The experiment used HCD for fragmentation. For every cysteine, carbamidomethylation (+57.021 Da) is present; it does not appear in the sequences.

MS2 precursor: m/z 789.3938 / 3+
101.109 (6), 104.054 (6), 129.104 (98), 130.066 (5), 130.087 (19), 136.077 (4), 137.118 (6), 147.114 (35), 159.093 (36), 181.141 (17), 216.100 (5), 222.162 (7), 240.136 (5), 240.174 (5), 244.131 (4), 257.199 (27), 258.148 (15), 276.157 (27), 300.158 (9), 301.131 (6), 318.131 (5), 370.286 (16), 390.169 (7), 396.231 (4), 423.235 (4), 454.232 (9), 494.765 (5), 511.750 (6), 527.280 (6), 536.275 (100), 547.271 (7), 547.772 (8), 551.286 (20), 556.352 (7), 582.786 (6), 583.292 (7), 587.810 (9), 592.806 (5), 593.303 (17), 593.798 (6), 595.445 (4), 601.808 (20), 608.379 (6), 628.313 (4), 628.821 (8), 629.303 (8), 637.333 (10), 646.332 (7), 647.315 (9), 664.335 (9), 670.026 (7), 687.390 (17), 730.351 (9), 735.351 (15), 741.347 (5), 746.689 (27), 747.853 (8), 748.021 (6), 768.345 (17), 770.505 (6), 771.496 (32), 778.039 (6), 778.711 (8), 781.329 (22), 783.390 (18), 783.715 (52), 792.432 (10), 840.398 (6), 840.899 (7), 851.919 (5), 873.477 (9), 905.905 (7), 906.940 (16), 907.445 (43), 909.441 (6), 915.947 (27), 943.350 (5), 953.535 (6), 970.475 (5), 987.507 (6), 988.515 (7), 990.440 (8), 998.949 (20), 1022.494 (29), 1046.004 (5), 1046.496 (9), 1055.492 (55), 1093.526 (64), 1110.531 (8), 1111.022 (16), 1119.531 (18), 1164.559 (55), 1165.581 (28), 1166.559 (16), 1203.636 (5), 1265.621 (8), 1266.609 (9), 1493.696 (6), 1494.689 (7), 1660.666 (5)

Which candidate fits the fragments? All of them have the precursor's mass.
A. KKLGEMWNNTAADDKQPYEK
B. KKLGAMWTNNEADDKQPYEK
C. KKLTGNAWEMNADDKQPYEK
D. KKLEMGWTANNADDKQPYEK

Candidate A.

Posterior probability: 99%
Identified fragments:
* 147.114 = y1
* 276.157 = y2
* 536.275 = y4
* 664.335 = y5
* 792.432 = y6
* 907.445 = y7
* 454.232 = y7²⁺
* 1022.494 = y8
* 511.750 = y8²⁺
* 1093.526 = y9
* 547.271 = y9²⁺
* 1164.559 = y10
* 582.786 = y10²⁺
* 1265.621 = y11
* 1493.696 = y13
* 840.398 = y14²⁺
* 905.905 = y15²⁺
* 998.949 = y17²⁺
* 1055.492 = y18²⁺
* 1119.531 = y19²⁺
* 746.689 = y19³⁺
* 257.199 = b2
* 129.104 = b2²⁺
* 370.286 = b3
* 556.352 = b5
* 687.390 = b6
* 873.477 = b7
* 987.507 = b8
* 551.286 = b9²⁺
* 601.808 = b10²⁺
* 637.333 = b11²⁺
* 730.351 = b13²⁺
* 851.919 = b15²⁺
* 915.947 = b16²⁺
* 1046.004 = b18²⁺
* 1110.531 = b19²⁺
* 130.087 = y1-NH3
* 258.148 = y2-H2O
* 130.066 = y2-NH3²⁺
* 646.332 = y5-H2O
* 647.315 = y5-NH3
* 990.440 = y17-NH3²⁺
* 1046.496 = y18-H2O²⁺
* 1111.022 = y19-NH3²⁺
* 240.174 = b2-NH3
* 970.475 = b8-NH3
* 592.806 = b10-H2O²⁺
* 593.303 = b10-NH3²⁺
* 628.313 = b11-H2O²⁺
* 628.821 = b11-NH3²⁺
* 906.940 = b16-H2O²⁺
* 101.109 = a1
* 783.390 = p-H2O³⁺
* 783.715 = p-NH3³⁺
* 216.100 = internal NT
* 244.131 = internal DK
* 300.158 = internal LGE
* 301.131 = internal WN
* 318.131 = internal MW
* 390.169 = internal PYE
* 104.054 = M immonium
* 136.077 = Y immonium
* 159.093 = W immonium
* 547.772 = y9²⁺ iso1
* 583.292 = y10²⁺ iso1
* 840.899 = y14²⁺ iso1
* 1494.689 = y13 iso1